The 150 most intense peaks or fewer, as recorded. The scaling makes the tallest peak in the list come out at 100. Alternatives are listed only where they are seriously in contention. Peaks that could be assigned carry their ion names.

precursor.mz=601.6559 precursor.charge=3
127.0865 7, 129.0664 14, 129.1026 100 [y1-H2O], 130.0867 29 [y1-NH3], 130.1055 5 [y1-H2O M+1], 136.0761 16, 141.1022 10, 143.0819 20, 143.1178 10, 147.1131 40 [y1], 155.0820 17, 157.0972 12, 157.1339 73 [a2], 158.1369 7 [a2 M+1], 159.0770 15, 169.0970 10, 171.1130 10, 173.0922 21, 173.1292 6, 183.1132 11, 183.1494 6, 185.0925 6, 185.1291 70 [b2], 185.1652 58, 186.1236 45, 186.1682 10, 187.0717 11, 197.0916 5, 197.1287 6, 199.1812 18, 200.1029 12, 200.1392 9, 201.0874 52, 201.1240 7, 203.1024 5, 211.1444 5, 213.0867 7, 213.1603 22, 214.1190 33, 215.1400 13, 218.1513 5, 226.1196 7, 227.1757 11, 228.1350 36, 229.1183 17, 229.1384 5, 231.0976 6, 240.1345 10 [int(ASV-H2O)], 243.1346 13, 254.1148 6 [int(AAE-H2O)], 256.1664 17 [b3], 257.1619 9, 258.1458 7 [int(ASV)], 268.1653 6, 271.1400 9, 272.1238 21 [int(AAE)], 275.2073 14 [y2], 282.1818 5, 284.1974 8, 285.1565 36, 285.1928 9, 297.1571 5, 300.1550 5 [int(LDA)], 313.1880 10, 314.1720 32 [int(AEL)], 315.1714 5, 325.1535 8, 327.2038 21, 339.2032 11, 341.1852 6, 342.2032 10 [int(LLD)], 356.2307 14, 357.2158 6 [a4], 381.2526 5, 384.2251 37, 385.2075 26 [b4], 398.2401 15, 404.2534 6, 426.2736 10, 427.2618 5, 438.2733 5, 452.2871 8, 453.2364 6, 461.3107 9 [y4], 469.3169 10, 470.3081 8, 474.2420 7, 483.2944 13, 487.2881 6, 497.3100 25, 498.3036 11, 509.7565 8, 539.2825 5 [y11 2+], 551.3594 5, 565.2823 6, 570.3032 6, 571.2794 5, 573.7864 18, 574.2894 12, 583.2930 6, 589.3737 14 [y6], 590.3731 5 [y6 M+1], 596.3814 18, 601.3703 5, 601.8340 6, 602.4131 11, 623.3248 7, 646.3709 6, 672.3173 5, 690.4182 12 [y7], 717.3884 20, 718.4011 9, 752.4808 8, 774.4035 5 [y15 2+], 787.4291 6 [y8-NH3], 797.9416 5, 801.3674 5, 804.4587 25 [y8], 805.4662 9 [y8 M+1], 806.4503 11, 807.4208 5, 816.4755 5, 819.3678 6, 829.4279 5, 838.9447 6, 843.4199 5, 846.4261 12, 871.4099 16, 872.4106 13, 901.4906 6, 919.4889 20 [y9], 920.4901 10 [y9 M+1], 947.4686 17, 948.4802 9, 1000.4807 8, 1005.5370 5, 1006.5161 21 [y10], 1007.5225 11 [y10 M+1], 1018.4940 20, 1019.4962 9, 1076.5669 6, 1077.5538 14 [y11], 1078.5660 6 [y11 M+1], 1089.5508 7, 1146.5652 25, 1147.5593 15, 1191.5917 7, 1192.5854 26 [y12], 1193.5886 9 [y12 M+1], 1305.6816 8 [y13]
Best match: LAAELLDASN(deam)NTGASVKK
Confidence: 95%
Theoretical neutral mass: 1801.9422 Da
Precursor mass error: +2.1 ppm
Bond coverage: 14 of 17
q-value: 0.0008
Protein: Small ribosomal subunit protein uS7 (rpsG, A0A0K2G9L3)
Position in protein: 120-137
Species: Nitrospira moscoviensis

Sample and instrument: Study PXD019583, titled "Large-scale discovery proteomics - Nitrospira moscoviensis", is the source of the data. The sample analysed here came from Nitrospira moscoviensis. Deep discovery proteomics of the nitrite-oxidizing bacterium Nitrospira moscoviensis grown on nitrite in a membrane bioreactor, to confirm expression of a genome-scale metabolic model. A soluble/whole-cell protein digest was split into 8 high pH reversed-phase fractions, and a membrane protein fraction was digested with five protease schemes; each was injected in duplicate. Sample details: strain: M-1; genome: NZ_CP011801.1; material: cells; medium: NOB mineral salts medium with nitrite; setting: membrane bioreactor, steady state; extract: membrane protein fraction (DDM solubilised). Enzymatic digestion was performed using trypsin. Measured on Q Exactive.